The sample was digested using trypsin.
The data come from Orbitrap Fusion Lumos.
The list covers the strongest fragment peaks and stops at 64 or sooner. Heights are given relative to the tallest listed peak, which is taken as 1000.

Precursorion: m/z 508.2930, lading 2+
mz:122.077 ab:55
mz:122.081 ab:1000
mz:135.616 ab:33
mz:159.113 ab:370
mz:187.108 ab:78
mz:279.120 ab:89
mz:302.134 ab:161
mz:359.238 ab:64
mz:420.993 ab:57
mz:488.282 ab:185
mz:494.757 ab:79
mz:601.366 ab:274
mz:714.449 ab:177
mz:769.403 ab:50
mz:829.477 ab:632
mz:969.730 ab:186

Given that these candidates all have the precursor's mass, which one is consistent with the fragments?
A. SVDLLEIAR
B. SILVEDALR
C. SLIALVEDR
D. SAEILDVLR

Option A: SVDLLEIAR.

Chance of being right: 99%
What each peak is: 359.238 = y3 | 488.282 = y4 | 601.366 = y5 | 714.449 = y6 | 829.477 = y7 | 187.108 = b2 | 302.134 = b3 | 159.113 = a2